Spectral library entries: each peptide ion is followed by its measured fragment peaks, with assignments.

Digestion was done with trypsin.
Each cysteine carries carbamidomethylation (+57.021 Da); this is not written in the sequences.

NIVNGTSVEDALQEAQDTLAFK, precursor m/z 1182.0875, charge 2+
228.126 : 0.02 / 327.199 : 0.04 <b3> / 365.211 : 0.04 <y3> / 408.142 : 0.02 /
430.215 : 0.05 / 442.246 : 0.03 / 443.243 : 0.03 / 483.208 : 0.03 /
538.192 : 0.02 / 564.275 : 0.02 / 572.264 : 0.02 / 579.343 : 0.05 <y5> /
581.301 : 0.03 <b6-H2O> / 581.351 : 0.02 / 582.280 : 0.02 <b6-NH3> / 599.312 : 0.03 <b6> /
603.219 : 0.02 / 648.333 : 0.02 / 652.299 : 0.01 / 658.312 : 0.02 /
686.355 : 0.04 <b7> / 693.282 : 0.02 / 694.376 : 0.08 <y6> / 767.402 : 0.02 <b8-H2O> /
779.441 : 0.02 / 785.414 : 0.04 <b8> / 822.426 : 0.09 <y7> / 834.403 : 0.01 /
871.380 : 0.03 / 894.473 : 0.03 / 962.945 : 0.03 / 963.570 : 0.02 /
984.491 : 0.02 / 997.475 : 0.02 / 1019.511 : 0.04 / 1022.532 : 0.02 <y9> /
1023.520 : 0.01 / 1065.485 : 0.02 / 1068.530 : 0.01 <y20(2+)> / 1069.028 : 0.04 /
1082.467 : 0.03 / 1100.540 : 0.02 <b11> / 1109.550 : 0.02 / 1150.572 : 0.05 <y10> /
1164.579 : 0.02 / 1165.580 : 0.02 / 1173.560 : 0.01 <precursor-NH3(2+)> / 1174.022 : 0.04 /
1174.081 : 0.04 / 1176.092 : 0.01 / 1189.820 : 0.01 / 1213.607 : 0.02 <b12> /
1231.676 : 0.02 / 1308.702 : 0.01 / 2363.177 : 1.00 <precursor>
Probability: 0.99

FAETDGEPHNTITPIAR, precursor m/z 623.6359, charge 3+
219.104 : 0.03 / 235.105 : 0.02 / 246.175 : 0.01 / 247.173 : 0.03 /
260.100 : 0.03 / 329.172 : 0.02 / 339.645 : 0.02 / 348.152 : 0.02 <b3> /
350.130 : 0.02 / 359.259 : 0.02 / 377.120 : 0.04 / 395.130 : 0.02 /
404.148 : 0.02 / 422.627 : 0.01 / 438.274 : 0.03 / 450.201 : 0.01 /
455.193 : 0.02 / 456.288 : 0.02 <y4> / 457.290 : 0.02 / 472.742 : 0.02 /
483.215 : 0.02 / 504.746 : 0.02 / 512.525 : 0.02 / 514.185 : 0.01 /
520.255 : 0.03 / 527.606 : 0.02 / 535.185 : 0.02 / 538.479 : 0.04 /
540.246 : 0.04 / 552.242 : 0.02 / 557.328 : 0.03 <y5> / 557.731 : 0.03 /
559.571 : 0.02 / 569.590 : 0.02 / 574.290 : 0.03 / 574.332 : 0.02 /
575.271 : 0.07 / 578.248 : 0.02 / 588.316 : 0.02 / 593.221 : 0.01 /
608.260 : 0.02 / 610.225 : 0.02 / 610.999 : 0.02 / 618.638 : 0.06 /
619.015 : 0.02 / 625.844 : 0.02 / 627.777 : 0.02 / 629.398 : 0.02 /
631.832 : 0.04 / 636.305 : 0.02 / 653.340 : 0.09 <y12(2+)> / 654.847 : 0.02 /
660.270 : 0.02 / 670.418 : 0.03 <y6> / 672.344 : 0.02 / 673.356 : 0.01 /
678.309 : 0.02 / 681.367 : 0.02 / 683.782 : 0.03 / 705.278 : 0.01 /
707.781 : 0.01 / 708.304 : 0.01 / 710.871 : 0.02 <y13(2+)> / 716.818 : 0.02 /
718.699 : 0.03 / 720.319 : 0.02 / 740.858 : 0.03 / 744.418 : 0.01 /
747.301 : 0.02 / 752.867 : 0.02 <y14-NH3(2+)> / 761.385 : 0.06 <y14(2+)> / 765.875 : 0.02 /
771.469 : 0.03 <y7> / 772.484 : 0.02 / 773.465 : 0.02 / 788.370 : 0.02 /
791.913 : 0.02 / 797.355 : 0.02 / 799.391 : 0.04 / 807.882 : 0.01 /
808.440 : 0.02 / 809.877 : 0.03 / 815.396 : 0.02 / 821.414 : 0.01 /
844.383 : 0.02 / 864.389 : 0.01 / 867.416 : 0.02 / 868.280 : 0.01 /
1119.622 : 0.08 <y10> / 1209.508 : 0.03 / 1361.733 : 0.02 / 1458.726 : 0.05 /
1475.746 : 0.15 / 1635.770 : 0.51 / 1650.795 : 0.23 <y15> / 1721.816 : 0.50 <y16> /
1764.767 : 0.08 / 1850.847 : 0.23 / 1868.870 : 1.00 / 1869.975 : 0.09
Probability: 0.99